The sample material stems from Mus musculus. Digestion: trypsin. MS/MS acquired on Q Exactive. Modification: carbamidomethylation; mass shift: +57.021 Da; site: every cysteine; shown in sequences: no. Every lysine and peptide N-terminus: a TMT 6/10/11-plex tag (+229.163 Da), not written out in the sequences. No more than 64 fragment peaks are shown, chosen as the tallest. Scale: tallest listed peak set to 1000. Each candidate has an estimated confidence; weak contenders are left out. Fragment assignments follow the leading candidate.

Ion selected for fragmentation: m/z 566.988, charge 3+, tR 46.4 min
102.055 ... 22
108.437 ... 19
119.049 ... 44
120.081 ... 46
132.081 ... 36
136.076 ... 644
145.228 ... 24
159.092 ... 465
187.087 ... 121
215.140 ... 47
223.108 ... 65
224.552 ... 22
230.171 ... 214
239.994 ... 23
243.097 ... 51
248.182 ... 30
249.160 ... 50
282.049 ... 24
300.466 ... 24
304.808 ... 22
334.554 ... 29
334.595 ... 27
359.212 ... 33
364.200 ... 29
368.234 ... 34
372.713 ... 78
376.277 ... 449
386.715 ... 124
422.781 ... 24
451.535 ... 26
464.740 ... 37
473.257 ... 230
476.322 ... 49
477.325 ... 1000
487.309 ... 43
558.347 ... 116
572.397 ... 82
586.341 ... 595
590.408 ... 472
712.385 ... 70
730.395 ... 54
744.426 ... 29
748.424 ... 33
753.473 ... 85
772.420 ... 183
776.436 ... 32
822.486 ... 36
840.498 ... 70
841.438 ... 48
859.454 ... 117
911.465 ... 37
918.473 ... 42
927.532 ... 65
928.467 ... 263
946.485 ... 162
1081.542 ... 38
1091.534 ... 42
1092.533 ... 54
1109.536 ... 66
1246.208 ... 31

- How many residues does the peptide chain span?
  Peptide length = 10 residues.

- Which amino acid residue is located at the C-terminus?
  K, that is, lysine.

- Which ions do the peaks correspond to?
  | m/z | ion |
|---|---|
| 102.055 | E immonium |
| 136.076 | Y immonium |
| 159.092 | W immonium |
| 215.140 | int(LT) |
| 230.171 | cleaved tag |
| 359.212 | b(1) |
| 368.234 | y(4)-H2O^2 |
| 376.277 | y(1) |
| 473.257 | b(2) |
| 477.325 | y(2) |
| 558.347 | a(3) |
| 572.397 | y(3)-H2O |
| 586.341 | b(3) |
| 590.408 | y(3) |
| 744.426 | a(4) |
| 753.473 | y(4) |
| 772.420 | b(4) |
| 840.498 | y(5) |
| 841.438 | b(5)-H2O |
| 859.454 | b(5) |
| 927.532 | y(6) |
| 928.467 | b(6)-H2O |
| 946.485 | b(6) |
| 1091.534 | b(7)-H2O |
| 1092.533 | b(7)-H2O iso1 |

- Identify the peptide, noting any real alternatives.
  ENLWSSYLTK [99%]

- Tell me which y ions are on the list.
  y1, y2, y3, y4, y5 and y6.

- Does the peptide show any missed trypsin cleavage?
  Zero.

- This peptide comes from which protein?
  Solute carrier family 12 member 5 (Slc12a5, Q91V14), residues 379 to 388.

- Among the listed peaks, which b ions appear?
  b1, b2, b3, b4, b5 and b6.